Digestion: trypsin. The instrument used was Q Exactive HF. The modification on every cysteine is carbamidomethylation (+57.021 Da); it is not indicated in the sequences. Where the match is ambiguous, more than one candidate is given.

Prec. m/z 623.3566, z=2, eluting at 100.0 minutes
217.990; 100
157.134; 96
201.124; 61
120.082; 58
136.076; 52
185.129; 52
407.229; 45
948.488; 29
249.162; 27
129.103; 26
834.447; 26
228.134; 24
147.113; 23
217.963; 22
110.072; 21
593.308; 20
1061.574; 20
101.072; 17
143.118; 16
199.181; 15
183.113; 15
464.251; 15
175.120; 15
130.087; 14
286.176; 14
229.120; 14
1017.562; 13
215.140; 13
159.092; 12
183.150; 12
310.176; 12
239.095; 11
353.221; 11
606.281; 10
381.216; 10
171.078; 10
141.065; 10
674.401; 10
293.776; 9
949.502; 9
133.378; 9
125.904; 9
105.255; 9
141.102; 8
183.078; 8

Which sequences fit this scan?
AILNLQWPYK (99%)

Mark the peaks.
imm(Q) at 101.072; y1-H2O at 129.103; y1-NH3 at 130.087; imm(Y) at 136.076; y1 at 147.113; a2 at 157.134; imm(W) at 159.092; b2 at 185.129; y2 at 310.176; y3 at 407.229; y4 at 593.308; y6 at 834.447; y7 at 948.488; y8 at 1061.574

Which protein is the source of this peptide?
Integrin alpha-V (Itgav, P43406), residues 823 to 832.

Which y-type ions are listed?
y1, y2, y3, y4, y6, y7 and y8.